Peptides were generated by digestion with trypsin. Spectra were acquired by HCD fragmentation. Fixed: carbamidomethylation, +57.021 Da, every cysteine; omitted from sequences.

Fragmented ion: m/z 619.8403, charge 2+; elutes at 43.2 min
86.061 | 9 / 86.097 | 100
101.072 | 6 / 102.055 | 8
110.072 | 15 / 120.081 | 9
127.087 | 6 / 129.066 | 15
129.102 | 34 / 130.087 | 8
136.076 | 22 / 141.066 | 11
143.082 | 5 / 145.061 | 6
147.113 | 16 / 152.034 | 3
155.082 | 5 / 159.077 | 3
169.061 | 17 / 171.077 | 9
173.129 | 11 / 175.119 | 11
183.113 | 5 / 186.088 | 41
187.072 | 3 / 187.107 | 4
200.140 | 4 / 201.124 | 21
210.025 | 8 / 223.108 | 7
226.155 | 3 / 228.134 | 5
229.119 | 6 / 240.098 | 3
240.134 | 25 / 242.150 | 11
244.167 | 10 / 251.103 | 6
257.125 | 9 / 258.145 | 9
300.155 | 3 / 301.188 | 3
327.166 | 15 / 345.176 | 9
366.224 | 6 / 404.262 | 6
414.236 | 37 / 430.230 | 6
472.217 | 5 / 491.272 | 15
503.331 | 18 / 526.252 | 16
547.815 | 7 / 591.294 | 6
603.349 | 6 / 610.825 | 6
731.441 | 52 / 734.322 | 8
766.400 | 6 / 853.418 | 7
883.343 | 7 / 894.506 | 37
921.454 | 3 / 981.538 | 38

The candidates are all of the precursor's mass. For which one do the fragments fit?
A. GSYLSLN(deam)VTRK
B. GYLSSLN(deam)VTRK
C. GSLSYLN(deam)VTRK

Final answer: C, GSLSYLN(deam)VTRK.

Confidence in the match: 0.99
Marked peaks:
147.113: y1
404.262: y3
503.331: y4
731.441: y6
366.224: y6 2+
894.506: y7
981.538: y8
491.272: y8 2+
547.815: y9 2+
145.061: b2
258.145: b3
345.176: b4
129.102: y1-H2O
130.087: y1-NH3
240.134: b3-H2O
327.166: b4-H2O
173.129: internal-SL-CO
183.113: internal-SL-H2O
201.124: internal-SL
223.108: internal-SY-CO
229.119: internal-LN(deam)
251.103: internal-SY
86.097: L/I immonium
136.076: Y immonium